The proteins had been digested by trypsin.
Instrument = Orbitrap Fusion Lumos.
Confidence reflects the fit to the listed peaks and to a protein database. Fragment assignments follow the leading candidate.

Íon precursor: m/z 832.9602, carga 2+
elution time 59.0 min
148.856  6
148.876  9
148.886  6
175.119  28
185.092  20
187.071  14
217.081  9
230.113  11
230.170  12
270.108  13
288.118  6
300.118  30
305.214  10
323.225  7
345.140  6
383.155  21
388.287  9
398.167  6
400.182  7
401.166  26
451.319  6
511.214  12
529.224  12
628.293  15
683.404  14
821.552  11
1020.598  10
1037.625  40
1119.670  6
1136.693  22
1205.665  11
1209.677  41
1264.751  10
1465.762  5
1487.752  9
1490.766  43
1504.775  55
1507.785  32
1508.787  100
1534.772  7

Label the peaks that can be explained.
| m/z | ion |
|---|---|
| 175.119 | y1 |
| 185.092 | b2 |
| 270.108 | ADT-H2O internal |
| 288.118 | ADT internal |
| 300.118 | b3 |
| 305.214 | cleaved tag |
| 345.140 | DTQ internal |
| 383.155 | b4-H2O |
| 401.166 | b4 |
| 511.214 | b5-H2O |
| 529.224 | b5 |
| 628.293 | b6 |
| 683.404 | y9++ |
| 821.552 | y4 |
| 1020.598 | y6-NH3 |
| 1037.625 | y6 |
| 1119.670 | y7-NH3 |
| 1136.693 | y7 |
| 1264.751 | y8 |

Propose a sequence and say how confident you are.
[Acetyl]-AADTQVSETLK[TMTpro]R 0.99